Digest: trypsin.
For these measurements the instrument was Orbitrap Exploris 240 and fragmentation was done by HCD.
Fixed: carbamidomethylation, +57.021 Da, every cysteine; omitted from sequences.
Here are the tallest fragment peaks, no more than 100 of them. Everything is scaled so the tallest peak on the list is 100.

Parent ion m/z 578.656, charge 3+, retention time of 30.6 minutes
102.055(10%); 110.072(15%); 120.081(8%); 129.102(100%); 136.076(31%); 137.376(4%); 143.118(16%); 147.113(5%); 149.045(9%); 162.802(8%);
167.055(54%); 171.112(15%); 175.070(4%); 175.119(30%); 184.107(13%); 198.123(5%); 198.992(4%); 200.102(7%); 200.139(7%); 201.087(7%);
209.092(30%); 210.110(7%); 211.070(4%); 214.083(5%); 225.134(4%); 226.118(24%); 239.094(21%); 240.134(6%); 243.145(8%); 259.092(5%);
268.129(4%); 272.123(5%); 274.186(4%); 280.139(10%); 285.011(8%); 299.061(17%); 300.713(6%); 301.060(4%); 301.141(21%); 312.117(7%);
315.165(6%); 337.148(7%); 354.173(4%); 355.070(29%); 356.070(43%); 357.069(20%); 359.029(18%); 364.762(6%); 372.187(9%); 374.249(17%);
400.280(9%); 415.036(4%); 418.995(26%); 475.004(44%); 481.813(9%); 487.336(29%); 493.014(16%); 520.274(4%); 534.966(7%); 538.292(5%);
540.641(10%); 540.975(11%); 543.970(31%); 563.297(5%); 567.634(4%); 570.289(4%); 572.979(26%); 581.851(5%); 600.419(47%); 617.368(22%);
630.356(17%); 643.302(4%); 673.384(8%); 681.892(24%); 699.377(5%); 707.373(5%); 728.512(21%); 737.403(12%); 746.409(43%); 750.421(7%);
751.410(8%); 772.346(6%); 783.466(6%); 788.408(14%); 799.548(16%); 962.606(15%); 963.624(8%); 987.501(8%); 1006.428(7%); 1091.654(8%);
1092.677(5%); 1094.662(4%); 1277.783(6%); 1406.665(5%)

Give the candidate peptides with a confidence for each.
NKEEAAEYAKLLAKR
Reliability: 99%
Alternative assignments: none in contention

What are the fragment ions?
y5+ at 600.419, y13++ at 746.409, imm(Y) at 136.076, y1+ at 175.119, y4+ at 487.336, prec-NH3+++ at 572.979, b2-NH3+ at 226.118, y12++ at 681.892, y11++ at 617.368, y6+ at 728.512, y3+ at 374.249, y7+ at 799.548, y8+ at 962.606, y13-H2O++ at 737.403, y14+++ isotope at 540.975, imm(E) at 102.055, y14+++ at 540.641, b3+ at 372.187, y8++ at 481.813, y7++ at 400.280, y9+ at 1091.654, y12-NH3++ at 673.384, b2+ at 243.145, b7+ at 772.346, y5++ at 300.713, y6++ at 364.762, y10++ at 581.851, internal EAA at 272.123, b13-H2O++ at 707.373, b6+ at 643.302, b3-H2O+ at 354.173, b2-H2O+ at 225.134